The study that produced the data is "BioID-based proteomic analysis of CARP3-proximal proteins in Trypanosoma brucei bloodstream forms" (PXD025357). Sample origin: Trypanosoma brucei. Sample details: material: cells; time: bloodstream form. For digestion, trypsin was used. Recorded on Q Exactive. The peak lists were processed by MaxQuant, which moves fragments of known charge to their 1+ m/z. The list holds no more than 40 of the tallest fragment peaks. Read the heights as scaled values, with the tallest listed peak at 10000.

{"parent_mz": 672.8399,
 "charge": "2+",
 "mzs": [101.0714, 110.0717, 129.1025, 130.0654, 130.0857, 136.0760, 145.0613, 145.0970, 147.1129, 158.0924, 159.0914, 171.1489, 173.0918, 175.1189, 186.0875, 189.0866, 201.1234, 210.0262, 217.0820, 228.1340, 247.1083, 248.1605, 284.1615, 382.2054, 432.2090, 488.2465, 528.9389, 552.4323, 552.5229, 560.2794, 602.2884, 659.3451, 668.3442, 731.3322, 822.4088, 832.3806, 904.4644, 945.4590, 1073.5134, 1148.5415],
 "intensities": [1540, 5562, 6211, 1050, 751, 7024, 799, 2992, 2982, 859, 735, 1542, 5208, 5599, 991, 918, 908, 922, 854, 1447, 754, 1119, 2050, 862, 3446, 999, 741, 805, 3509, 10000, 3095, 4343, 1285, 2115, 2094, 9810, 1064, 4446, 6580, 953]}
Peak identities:
- y1 +R, 175.1189
- y4 +PSE, 488.2465
- y5 +N, 602.2884
- y6 +E, 731.3322
- y7 +T, 832.3806
- y8 +L, 945.4590
- y10 +GA, 1073.5134
- b2 +TA, 173.0918
- y1-NH3, 158.0924
- b5-H2O, 382.2054
- a2, 145.0970
- int. AVG, 228.1340
Top hit: TAVGALTENPSER 99%
Monoisotopic mass: 1343.6681 Da
Error: -2.1 ppm
Intensity explained: 40%
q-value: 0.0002
Observed mass: 1343.665 Da